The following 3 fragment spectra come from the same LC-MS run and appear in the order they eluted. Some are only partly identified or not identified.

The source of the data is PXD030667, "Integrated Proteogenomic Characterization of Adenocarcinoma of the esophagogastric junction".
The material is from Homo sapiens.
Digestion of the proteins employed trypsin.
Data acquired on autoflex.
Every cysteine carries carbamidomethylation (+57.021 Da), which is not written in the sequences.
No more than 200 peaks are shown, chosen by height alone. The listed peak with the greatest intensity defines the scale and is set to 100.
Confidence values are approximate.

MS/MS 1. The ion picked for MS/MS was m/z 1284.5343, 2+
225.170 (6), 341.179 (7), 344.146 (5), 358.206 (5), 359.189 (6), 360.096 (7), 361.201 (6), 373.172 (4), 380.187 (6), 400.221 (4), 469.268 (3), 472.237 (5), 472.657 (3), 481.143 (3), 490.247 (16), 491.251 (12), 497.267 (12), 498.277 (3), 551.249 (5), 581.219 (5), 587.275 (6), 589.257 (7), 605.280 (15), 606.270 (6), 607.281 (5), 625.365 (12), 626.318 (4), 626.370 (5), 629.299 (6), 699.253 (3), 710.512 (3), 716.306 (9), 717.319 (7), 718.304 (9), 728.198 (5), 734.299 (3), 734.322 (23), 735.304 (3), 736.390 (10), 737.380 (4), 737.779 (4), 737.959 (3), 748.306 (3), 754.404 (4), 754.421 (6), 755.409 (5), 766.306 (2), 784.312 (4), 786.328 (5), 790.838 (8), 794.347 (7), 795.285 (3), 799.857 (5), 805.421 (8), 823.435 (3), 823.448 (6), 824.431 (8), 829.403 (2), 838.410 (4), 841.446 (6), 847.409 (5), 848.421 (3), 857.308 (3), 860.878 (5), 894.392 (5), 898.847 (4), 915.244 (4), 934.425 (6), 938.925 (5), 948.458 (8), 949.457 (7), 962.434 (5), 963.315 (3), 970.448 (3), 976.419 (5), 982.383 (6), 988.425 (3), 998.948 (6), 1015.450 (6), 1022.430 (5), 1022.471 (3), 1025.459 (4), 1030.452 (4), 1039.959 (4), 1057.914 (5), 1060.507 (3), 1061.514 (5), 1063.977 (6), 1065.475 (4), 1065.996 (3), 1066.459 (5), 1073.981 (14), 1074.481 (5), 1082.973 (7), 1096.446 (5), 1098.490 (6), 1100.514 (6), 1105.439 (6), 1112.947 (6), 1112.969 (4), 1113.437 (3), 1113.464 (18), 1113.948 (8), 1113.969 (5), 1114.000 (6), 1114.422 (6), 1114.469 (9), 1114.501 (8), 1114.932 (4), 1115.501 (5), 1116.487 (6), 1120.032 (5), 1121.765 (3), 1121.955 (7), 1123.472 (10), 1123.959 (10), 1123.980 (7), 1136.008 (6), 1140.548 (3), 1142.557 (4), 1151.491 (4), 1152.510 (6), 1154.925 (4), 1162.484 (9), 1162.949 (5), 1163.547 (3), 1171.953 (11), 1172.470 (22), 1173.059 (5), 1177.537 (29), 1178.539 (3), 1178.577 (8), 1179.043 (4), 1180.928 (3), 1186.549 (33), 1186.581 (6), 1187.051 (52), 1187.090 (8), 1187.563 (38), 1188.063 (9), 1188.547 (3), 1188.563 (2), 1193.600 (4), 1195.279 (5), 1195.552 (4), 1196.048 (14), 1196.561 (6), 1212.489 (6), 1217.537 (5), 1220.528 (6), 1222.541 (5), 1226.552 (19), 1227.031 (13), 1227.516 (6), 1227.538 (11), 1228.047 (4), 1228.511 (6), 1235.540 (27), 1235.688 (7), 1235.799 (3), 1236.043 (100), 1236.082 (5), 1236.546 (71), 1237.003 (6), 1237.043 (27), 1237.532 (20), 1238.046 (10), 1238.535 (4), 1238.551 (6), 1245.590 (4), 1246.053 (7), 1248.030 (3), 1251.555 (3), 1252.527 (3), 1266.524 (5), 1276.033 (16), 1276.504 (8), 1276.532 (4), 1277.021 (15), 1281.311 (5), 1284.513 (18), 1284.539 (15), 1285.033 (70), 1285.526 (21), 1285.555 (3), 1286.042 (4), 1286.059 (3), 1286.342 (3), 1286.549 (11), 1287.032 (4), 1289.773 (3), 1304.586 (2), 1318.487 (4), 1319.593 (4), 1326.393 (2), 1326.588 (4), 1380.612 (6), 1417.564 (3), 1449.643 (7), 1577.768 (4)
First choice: KPDGVKESTES(+79.97)S(+79.97)NTTIEDEDVK (confidence 25%) or KPDGVKEST(+79.97)ES(+79.97)SNTTIEDEDVK (confidence 20%) or KPDGVKES(+79.97)TES(+79.97)SNTTIEDEDVK (confidence 15%) or KPDGVKEST(+79.97)ESS(+79.97)NTTIEDEDVK (confidence 10%)
Precursor neutral mass: 2567.054 Da
Explained peaks, assuming the first: 341.179 -> b3; 344.146 -> internal EDV; 361.201 -> y3; 380.187 -> b4-H2O; 400.221 -> internal DGVK; 472.237 -> y4-H2O; 490.247 -> y4; 497.267 -> b5; 587.275 -> y5-H2O; 605.280 -> y5; 625.365 -> b6; 626.370 -> b6 iso1; 716.306 -> y6-H2O; 734.322 -> y6; 736.390 -> b7-H2O; 737.380 -> b7-NH3; 754.421 -> b7; 823.435 -> b8-H2O; 824.431 -> b8-NH3; 829.403 -> y7-H2O; 841.446 -> b8; 847.409 -> y7; 948.458 -> y8; 949.457 -> y8 iso1; 982.383 -> b17^2; 1065.475 -> y19-H3PO4^2; 1105.439 -> y19-H2O^2; 1112.947 -> b20-H3PO4^2; 1140.548 -> b11-H3PO4; 1162.484 -> b21-H3PO4^2; 1162.949 -> y20-H2O^2; 1163.547 -> y10; 1171.953 -> y20^2; 1220.528 -> b11-H2O; 1235.540 -> prec-H3PO4^2; 1276.033 -> prec-NH3^2; 1276.532 -> prec-NH3^2 iso1; 1284.539 -> prec^2

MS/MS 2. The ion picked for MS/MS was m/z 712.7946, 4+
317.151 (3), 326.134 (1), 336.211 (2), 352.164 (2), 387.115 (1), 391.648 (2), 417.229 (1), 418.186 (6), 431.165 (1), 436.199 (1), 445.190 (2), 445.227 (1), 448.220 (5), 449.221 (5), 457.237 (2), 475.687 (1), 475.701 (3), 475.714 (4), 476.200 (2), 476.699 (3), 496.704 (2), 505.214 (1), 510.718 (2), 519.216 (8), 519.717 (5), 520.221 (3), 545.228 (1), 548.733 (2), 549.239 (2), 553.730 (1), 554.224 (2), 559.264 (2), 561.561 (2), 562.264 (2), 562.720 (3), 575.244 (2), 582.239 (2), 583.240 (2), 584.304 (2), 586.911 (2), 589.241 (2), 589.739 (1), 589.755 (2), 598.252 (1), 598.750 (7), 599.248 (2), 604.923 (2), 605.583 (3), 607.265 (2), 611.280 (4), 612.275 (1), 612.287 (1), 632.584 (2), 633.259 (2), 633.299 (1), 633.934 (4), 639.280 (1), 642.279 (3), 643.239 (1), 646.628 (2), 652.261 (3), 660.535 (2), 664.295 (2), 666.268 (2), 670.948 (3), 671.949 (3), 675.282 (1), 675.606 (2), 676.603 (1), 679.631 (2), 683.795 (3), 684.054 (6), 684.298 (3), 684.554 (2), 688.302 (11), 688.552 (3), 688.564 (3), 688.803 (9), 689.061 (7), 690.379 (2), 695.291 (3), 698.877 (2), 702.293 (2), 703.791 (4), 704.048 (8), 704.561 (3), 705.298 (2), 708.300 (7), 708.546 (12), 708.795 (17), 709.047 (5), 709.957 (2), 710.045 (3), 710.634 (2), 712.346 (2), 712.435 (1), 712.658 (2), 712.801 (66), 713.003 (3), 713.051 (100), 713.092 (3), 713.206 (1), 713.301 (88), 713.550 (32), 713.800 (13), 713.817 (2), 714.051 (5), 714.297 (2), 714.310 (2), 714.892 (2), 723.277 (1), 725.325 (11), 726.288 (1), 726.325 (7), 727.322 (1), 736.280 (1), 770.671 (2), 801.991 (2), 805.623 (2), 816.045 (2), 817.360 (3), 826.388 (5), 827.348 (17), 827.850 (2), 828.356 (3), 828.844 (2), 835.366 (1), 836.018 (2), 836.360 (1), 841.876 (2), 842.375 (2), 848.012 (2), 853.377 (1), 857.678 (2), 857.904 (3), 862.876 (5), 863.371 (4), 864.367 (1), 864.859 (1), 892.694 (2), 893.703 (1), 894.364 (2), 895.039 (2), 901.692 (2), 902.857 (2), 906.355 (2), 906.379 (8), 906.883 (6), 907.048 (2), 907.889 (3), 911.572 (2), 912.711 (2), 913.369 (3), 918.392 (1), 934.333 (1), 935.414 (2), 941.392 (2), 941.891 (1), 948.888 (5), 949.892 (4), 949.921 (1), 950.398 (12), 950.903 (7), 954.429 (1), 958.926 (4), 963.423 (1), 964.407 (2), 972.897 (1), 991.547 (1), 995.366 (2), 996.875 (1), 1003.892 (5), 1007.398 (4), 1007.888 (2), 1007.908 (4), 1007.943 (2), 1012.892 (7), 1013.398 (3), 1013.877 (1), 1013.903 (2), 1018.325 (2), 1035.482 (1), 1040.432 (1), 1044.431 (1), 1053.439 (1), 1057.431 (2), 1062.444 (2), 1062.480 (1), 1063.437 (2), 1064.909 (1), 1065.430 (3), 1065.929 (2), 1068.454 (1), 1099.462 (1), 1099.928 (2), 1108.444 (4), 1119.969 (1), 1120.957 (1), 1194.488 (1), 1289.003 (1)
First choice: IGHHSTSDDSSAY(+79.97)RSVDEVNYWDK (confidence 70%) or IGHHSTSDDSSAYRS(+79.97)VDEVNYWDK (confidence 15%)
Organism: Homo sapiens; Precursor neutral mass: 2847.149 Da
Explained peaks, assuming the first: 418.186 -> b8^2; 445.227 -> b4; 448.220 -> y3; 475.701 -> b9^2; 476.200 -> b9^2 iso1; 519.216 -> b10^2; 519.717 -> b10^2 iso1; 520.221 -> b10^2 iso2; 553.730 -> b11-H2O^2; 589.241 -> b12-H2O^2; 589.739 -> b12-H2O^2 iso1; 598.252 -> b12^2; 611.280 -> y4; 612.287 -> y4 iso1; 632.584 -> b17^3; 633.299 -> b6; 675.606 -> b18^3; 688.302 -> prec-H3PO4^4; 688.552 -> prec-H3PO4^4 iso1; 708.300 -> prec-H2O^4; 708.546 -> prec-NH3^4; 708.795 -> prec-NH3^4 iso1; 709.047 -> prec-NH3^4 iso2; 712.801 -> prec^4; 713.051 -> prec^4 iso1; 713.301 -> prec^4 iso2; 713.550 -> prec^4 iso3; 725.325 -> y5; 726.325 -> y5 iso1; 727.322 -> y5 iso2; 801.991 -> y20^3; 817.360 -> b8-H2O; 827.348 -> y12^2; 827.850 -> y12^2 iso1; 835.366 -> b8; 862.876 -> y13^2; 863.371 -> y13^2 iso1; 906.379 -> y14^2; 906.883 -> y14^2 iso1; 935.414 -> y7-H2O; 941.392 -> y15-NH3^2; 941.891 -> y15-NH3^2 iso1; 950.398 -> b9; 1003.892 -> b18-H2O^2; 1007.398 -> y16^2; 1007.908 -> y16^2 iso1; 1012.892 -> b18^2; 1013.398 -> b18^2 iso1; 1013.903 -> b18^2 iso2; 1053.439 -> b19-H2O^2; 1062.444 -> b19^2; 1064.909 -> y17^2; 1068.454 -> y8; 1099.928 -> y18-NH3^2; 1108.444 -> y18^2

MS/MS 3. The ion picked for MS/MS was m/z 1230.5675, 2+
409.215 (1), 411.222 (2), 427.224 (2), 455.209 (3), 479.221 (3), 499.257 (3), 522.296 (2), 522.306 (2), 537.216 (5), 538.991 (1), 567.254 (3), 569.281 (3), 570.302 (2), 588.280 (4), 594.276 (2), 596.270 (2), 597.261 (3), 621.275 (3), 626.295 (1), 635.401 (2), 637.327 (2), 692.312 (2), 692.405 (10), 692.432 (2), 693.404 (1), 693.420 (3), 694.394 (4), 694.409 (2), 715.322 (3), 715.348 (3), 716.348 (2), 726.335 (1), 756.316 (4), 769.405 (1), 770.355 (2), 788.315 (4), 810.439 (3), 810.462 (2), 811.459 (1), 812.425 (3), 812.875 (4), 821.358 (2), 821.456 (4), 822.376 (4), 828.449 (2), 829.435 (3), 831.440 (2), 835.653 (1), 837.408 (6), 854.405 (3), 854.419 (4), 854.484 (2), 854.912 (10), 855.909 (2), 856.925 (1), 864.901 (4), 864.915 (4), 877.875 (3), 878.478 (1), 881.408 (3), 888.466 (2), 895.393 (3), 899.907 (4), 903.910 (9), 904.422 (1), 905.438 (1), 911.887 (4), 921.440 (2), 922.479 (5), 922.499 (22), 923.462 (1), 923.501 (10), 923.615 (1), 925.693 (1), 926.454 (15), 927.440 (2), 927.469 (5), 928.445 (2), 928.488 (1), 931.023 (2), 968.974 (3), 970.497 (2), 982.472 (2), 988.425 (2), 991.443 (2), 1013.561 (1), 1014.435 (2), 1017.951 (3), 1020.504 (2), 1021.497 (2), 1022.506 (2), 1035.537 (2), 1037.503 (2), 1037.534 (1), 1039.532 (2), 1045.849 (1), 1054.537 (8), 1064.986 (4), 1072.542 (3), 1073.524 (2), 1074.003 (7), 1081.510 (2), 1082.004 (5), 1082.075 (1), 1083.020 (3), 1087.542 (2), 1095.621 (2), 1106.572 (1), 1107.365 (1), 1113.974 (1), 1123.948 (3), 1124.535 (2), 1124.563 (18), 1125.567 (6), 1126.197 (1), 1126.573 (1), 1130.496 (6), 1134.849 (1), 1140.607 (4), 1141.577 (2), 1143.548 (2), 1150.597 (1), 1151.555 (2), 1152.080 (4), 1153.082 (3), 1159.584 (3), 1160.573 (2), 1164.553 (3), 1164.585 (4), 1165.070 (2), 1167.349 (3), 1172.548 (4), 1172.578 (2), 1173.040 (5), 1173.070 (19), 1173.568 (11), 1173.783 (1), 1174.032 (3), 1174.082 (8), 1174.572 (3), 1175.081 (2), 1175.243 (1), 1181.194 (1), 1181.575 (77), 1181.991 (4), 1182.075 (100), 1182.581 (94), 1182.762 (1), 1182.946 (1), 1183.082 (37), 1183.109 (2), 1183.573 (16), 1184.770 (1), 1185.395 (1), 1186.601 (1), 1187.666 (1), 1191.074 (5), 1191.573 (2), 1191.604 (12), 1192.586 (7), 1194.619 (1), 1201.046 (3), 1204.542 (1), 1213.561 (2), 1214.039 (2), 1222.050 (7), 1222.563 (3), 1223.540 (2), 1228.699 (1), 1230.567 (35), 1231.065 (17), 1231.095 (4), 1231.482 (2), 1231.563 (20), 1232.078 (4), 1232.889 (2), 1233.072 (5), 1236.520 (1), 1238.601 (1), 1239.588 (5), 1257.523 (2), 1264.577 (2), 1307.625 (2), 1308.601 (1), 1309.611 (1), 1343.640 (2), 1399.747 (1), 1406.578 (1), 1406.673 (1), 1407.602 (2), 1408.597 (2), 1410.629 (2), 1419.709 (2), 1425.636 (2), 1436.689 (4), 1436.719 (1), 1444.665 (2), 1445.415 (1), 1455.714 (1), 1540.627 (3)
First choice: SLPELDRDKS(+79.97)DSDTEGLLFSR (confidence 98%)
Monoisotopic mass: 2459.1217 Da; Error: -0.5 ppm; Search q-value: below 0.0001; Organism: Homo sapiens; Precursor neutral mass: 2459.120 Da
Explained peaks: 409.215 -> y3; 427.224 -> b4; 522.296 -> b5-H2O; 522.306 -> y4; 635.401 -> y5; 637.327 -> b6-H2O; 692.405 -> y6; 693.404 -> y6 iso1; 821.456 -> y7; 854.419 -> y15-H3PO4^2; 922.499 -> y8; 923.501 -> y8 iso1; 926.454 -> b8; 1017.951 -> b18-NH3^2; 1020.504 -> y9-NH3; 1037.534 -> y9; 1054.537 -> b9; 1081.510 -> y19-H3PO4^2; 1082.004 -> y18^2; 1124.563 -> y10; 1125.567 -> y10 iso1; 1126.573 -> y10 iso2; 1130.496 -> y19^2; 1181.575 -> prec-H3PO4^2; 1182.075 -> prec-H3PO4^2 iso1; 1182.581 -> prec-H3PO4^2 iso2; 1183.082 -> prec-H3PO4^2 iso3; 1204.542 -> b10-NH3; 1222.050 -> prec-NH3^2; 1230.567 -> prec^2; 1231.065 -> prec^2 iso1; 1231.563 -> prec^2 iso2; 1238.601 -> b11-H3PO4; 1239.588 -> y11; 1308.601 -> y12-H3PO4; 1309.611 -> y12-H3PO4 iso1; 1406.578 -> y12; 1436.689 -> y13-H3PO4